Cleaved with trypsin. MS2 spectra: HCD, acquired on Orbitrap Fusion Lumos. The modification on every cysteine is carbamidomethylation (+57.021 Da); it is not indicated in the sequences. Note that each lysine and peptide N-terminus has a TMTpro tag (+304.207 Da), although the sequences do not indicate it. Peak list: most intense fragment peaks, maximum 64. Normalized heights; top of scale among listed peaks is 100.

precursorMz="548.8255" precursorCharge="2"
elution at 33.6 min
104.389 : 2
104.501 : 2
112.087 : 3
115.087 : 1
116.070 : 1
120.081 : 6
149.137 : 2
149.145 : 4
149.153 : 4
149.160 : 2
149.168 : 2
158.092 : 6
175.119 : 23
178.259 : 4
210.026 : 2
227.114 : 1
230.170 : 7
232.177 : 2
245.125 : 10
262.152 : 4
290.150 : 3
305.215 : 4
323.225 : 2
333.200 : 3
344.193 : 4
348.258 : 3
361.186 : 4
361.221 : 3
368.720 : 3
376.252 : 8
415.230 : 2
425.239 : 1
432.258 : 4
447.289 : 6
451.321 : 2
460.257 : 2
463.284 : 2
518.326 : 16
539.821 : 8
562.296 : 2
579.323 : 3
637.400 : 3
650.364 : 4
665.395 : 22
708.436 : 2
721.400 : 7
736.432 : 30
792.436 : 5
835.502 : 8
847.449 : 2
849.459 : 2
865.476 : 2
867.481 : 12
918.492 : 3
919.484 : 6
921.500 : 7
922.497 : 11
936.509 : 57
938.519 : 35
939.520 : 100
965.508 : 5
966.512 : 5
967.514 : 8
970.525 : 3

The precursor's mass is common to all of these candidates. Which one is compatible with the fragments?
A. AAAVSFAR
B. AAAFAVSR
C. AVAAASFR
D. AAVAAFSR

Pick B, AAAFAVSR. Match counts for b and y ions: 7 for A, 13 for B, 3 for C and 7 for D.

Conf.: 0.99
Matched peaks: b5 (736.432) | y1 (175.119) | b4 (665.395) | b3 (518.326) | y2-NH3 (245.125) | b6 (835.502) | prec-H2O 2+ (539.821) | b1 (376.252) | y7 (721.400) | immonium F (120.081) | y1-NH3 (158.092) | b2 (447.289) | y2 (262.152) | y6 (650.364) | intact tag (305.215) | internal AAFA (361.186) | y4 (432.258) | y3-NH3 (344.193) | internal AAF (290.150) | y5 (579.323) | immonium R-NH3 (112.087) | a4 (637.400) | y3 (361.221) | a1 (348.258) | y5-NH3 (562.296) | a5 (708.436) | y4-NH3 (415.230)